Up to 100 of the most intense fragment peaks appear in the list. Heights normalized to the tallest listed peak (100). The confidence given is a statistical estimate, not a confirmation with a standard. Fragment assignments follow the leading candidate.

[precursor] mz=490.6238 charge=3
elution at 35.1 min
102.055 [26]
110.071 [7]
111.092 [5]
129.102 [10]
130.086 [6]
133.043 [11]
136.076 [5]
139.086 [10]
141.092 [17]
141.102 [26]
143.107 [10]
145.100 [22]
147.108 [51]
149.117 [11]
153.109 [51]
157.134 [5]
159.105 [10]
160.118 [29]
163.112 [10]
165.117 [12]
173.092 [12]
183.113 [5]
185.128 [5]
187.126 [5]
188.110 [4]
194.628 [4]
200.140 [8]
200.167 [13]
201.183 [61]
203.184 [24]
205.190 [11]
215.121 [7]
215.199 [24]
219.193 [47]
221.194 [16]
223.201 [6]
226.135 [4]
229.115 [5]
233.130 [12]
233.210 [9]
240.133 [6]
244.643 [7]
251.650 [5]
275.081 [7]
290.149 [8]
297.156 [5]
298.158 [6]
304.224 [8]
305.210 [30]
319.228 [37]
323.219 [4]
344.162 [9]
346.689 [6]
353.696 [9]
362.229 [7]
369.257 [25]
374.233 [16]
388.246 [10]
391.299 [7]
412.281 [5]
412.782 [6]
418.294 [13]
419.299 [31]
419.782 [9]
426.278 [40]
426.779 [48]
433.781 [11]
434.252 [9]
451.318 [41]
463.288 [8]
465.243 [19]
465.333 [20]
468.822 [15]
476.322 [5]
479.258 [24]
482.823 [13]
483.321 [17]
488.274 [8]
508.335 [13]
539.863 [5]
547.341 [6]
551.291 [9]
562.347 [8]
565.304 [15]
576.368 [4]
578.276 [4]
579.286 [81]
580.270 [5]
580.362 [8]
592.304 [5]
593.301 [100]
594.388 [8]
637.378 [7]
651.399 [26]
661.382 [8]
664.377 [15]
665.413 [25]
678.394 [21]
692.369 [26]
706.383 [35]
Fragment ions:
mz,ion
102.055,E immonium
374.233,y4-NH3++
451.318,y1
479.258,b1
562.347,y2-H2O
565.304,a2
580.362,y2
593.301,b2
651.399,y3
678.394,a3
706.383,b3
Best candidate: [+304.2054]-C[+71.0371]NLLAEK[+304.2054]
Posterior probability: 0.90
Formula: C50[13C]14H112N16[15N]2O18S; Precursor error: -2.5 ppm; Share of listed intensity explained: 20%; Measured neutral mass: 1468.850 Da; Order not shown by the fragments: none

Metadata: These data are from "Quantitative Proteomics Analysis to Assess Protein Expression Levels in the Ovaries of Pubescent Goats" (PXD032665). The sample analysed here came from Capra hircus. Conditions of this sample: strain: Anhui white goat; material: ovary; itraq mix: prepubertal and pubertal ovaries. Digestion was done with trypsin. The experiment used Q Exactive HF as its mass spectrometer.